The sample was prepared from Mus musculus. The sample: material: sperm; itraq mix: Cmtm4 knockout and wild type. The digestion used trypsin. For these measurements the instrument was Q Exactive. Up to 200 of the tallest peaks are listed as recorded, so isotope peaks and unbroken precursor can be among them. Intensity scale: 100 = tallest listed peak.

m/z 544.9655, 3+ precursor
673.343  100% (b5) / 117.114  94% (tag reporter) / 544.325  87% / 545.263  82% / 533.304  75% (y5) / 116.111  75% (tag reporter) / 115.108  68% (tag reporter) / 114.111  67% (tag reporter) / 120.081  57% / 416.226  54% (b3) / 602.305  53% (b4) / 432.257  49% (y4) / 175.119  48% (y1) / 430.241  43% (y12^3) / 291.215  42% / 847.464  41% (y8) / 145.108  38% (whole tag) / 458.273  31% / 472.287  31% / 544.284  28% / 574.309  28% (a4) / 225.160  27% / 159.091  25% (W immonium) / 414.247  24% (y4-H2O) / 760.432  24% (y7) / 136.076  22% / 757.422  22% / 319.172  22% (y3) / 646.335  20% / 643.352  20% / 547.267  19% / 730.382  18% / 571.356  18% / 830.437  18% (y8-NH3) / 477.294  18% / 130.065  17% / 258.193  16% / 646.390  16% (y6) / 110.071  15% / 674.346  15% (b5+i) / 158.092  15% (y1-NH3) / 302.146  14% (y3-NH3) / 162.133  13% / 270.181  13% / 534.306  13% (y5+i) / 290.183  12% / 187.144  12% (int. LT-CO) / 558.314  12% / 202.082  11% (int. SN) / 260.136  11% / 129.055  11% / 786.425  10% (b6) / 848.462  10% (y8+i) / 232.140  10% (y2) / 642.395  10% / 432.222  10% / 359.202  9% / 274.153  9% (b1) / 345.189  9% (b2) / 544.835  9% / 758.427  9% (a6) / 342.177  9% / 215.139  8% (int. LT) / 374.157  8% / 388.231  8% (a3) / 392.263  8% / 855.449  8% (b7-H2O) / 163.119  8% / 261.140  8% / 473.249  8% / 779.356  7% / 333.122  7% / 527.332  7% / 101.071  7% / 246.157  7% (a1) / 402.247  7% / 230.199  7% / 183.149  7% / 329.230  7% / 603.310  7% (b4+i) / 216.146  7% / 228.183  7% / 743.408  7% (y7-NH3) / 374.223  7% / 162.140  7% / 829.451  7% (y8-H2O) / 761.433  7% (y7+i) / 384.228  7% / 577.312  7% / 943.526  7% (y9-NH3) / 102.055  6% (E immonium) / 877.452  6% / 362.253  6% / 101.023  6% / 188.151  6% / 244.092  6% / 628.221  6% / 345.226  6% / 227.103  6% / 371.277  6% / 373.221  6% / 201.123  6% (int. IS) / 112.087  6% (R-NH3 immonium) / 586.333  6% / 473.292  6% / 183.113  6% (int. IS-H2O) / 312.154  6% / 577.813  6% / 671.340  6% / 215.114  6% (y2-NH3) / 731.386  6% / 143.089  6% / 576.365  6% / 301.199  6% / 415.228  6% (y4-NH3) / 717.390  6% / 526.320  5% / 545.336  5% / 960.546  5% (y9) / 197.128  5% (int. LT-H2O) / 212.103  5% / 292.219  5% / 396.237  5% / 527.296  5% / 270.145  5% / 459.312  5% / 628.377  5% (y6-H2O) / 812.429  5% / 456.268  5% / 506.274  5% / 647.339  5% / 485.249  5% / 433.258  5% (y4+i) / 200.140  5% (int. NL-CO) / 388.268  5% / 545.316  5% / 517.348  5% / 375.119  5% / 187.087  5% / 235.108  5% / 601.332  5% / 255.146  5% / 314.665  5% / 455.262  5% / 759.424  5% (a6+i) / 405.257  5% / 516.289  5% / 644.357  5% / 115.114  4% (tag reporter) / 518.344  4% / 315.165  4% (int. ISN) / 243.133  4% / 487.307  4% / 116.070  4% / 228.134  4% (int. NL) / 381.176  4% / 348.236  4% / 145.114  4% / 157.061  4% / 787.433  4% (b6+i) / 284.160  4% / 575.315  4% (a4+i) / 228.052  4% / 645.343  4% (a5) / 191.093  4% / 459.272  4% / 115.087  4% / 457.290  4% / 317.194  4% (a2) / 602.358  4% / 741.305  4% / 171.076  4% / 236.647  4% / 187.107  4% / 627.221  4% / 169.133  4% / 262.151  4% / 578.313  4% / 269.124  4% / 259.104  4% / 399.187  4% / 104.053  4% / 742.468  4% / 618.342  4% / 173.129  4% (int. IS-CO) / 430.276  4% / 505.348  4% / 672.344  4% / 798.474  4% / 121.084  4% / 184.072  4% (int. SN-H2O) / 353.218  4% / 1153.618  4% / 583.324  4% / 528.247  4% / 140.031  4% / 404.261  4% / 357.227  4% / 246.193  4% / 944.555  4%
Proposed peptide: (itraq4)-EAAWAISNLTISGR
Reliability: very high, 99%
Modified residues: an iTRAQ 4-plex tag on the N-terminus | Formula: C69[13C]3H117N20[15N]O22 | Precursor mass error: -0.4 ppm | Observed mass: 1631.875 Da | Residues the ladder does not order: none